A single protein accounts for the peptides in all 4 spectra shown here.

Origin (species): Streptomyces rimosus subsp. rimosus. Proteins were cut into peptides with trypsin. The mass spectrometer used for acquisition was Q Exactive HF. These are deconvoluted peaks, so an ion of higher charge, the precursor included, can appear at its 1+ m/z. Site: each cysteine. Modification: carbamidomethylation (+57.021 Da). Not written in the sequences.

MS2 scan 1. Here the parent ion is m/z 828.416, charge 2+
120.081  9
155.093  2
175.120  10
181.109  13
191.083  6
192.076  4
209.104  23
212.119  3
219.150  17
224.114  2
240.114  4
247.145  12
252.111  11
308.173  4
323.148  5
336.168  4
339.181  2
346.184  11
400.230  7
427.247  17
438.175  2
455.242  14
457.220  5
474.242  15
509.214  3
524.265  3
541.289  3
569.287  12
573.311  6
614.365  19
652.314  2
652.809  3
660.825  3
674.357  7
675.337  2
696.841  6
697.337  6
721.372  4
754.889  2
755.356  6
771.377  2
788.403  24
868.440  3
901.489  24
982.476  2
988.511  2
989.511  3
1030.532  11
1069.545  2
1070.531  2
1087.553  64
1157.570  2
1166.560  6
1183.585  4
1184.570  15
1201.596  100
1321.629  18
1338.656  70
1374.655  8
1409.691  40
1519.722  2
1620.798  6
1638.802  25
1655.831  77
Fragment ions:
m/z 1201.596: y11
m/z 1655.831: p
m/z 1338.656: y12
m/z 1087.553: y10
m/z 1409.691: y13
m/z 901.489: y8
m/z 788.403: y7
m/z 209.104: internal AH
m/z 1321.629: y12-NH3
m/z 219.150: a2
m/z 427.247: a4
m/z 1184.570: y11-NH3
m/z 474.242: y4
m/z 455.242: b4
m/z 181.109: internal AH-CO
m/z 247.145: b2
m/z 569.287: b5
m/z 252.111: internal HN
m/z 346.184: y3
m/z 1030.532: y9
m/z 175.120: y1
m/z 120.081: Imm-F
m/z 674.357: y6
m/z 697.337: y13-NH3^2+i
m/z 755.356: b7
m/z 573.311: y5
m/z 696.841: y13-NH3^2
m/z 323.148: internal AHN
m/z 457.220: y4-NH3
m/z 308.173: internal VAH
m/z 1183.585: y11-H2O
m/z 868.440: b8
m/z 541.289: a5
m/z 660.825: y12-H2O^2
m/z 438.175: internal HNGE
m/z 1070.531: y10-NH3
m/z 771.377: y7-NH3
m/z 1069.545: y10-H2O
m/z 675.337: b13-H2O^2
m/z 982.476: b9
m/z 754.889: y14^2
m/z 224.114: internal HN-CO
Top hit: FVAHNGEINTVQGNR
Confidence: 99%

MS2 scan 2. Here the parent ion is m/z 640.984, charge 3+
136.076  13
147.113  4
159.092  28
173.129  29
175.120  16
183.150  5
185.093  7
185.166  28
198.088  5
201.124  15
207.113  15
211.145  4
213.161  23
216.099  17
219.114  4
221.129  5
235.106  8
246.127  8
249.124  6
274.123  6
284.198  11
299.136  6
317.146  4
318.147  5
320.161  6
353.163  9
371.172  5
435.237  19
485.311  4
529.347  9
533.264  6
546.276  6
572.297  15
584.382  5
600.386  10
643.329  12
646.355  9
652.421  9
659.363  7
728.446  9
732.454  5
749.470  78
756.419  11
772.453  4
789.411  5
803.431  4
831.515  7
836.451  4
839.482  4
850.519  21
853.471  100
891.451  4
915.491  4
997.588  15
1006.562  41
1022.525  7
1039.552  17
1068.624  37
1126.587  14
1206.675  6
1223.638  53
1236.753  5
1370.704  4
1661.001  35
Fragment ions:
m/z 853.471: y7
m/z 1223.638: y10
m/z 159.092: Imm-W
m/z 435.237: y3
m/z 1039.552: y8
m/z 175.120: y1
m/z 207.113: a2
m/z 572.297: y4
m/z 1126.587: y9
m/z 136.076: Imm-Y
m/z 643.329: y5
m/z 756.419: y6
m/z 353.163: internal PSW-H2O
m/z 235.106: b2
m/z 1022.525: y8-NH3
m/z 299.136: internal TNT-H2O
m/z 371.172: internal PSW
m/z 318.147: b3-H2O
m/z 836.451: y7-NH3
m/z 1370.704: y11
m/z 317.146: internal TNT
Top hit: FSTNTFPSWPLAHPYR
Confidence: 99%

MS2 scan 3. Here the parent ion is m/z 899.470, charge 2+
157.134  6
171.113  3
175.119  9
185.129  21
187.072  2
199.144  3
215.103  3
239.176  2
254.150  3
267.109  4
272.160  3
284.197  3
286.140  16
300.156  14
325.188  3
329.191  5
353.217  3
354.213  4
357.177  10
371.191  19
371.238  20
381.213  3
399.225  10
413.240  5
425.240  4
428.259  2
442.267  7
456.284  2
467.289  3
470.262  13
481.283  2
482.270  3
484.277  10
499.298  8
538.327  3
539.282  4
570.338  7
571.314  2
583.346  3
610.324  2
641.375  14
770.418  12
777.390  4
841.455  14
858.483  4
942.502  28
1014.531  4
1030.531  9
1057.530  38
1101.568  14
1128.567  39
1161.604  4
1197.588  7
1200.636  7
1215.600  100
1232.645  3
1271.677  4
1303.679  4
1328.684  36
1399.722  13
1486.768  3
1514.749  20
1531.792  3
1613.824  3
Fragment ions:
m/z 1215.600: y12
m/z 1128.567: y11
m/z 1057.530: y10
m/z 1328.684: y13
m/z 942.502: y9
m/z 185.129: b2
m/z 1514.749: y15
m/z 371.238: y3
m/z 286.140: internal AVD
m/z 641.375: y6
m/z 841.455: y8
m/z 300.156: internal DAL
m/z 1399.722: y14
m/z 470.262: b5
m/z 770.418: y7
m/z 357.177: internal AVDA
m/z 399.225: b4
m/z 175.119: y1
m/z 499.298: y4
m/z 1197.588: y12-H2O
m/z 570.338: y5
m/z 442.267: a5
m/z 157.134: a2
m/z 354.213: y3-NH3
m/z 583.346: b6
m/z 325.188: internal QPV
m/z 215.103: internal VD
m/z 272.160: internal ALS
m/z 482.270: y4-NH3
m/z 381.213: b4-H2O
m/z 284.197: b3
m/z 171.113: internal AV
m/z 254.150: internal ALS-H2O
m/z 1613.824: y16
m/z 187.072: internal DA
Top hit: LAVDALSADTAEAAQPVR
Confidence: 99%

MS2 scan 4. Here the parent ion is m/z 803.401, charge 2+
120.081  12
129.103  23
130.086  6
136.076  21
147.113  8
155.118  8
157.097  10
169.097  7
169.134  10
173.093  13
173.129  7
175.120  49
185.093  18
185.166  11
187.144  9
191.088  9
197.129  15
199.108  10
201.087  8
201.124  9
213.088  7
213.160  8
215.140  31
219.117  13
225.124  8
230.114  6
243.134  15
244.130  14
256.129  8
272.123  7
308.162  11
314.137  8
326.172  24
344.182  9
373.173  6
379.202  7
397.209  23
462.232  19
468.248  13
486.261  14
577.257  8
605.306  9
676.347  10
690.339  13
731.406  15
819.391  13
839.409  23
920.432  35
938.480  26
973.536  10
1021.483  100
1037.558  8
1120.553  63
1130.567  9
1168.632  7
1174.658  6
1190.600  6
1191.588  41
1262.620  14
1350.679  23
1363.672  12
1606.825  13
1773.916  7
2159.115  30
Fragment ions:
m/z 1021.483: y9
m/z 1120.553: y10
m/z 175.120: y1
m/z 1191.588: y11
m/z 920.432: y8
m/z 215.140: a2
m/z 326.172: b3-H2O
m/z 397.209: b4-H2O
m/z 462.232: y4
m/z 243.134: b2
m/z 1262.620: y12
m/z 244.130: internal TAA
m/z 486.261: b5
m/z 173.093: internal TA
m/z 819.391: y7
m/z 468.248: b5-H2O
m/z 690.339: y6
m/z 1363.672: y13
m/z 201.124: internal VT
m/z 344.182: b3
m/z 225.124: b2-H2O
m/z 577.257: y5
m/z 173.129: internal VT-CO
Top hit: ELTAAVTTELDATDR
Confidence: 99%

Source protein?
Glutamate synthase (NADPH) large chain (gltB1, A0ABY3ZAX9).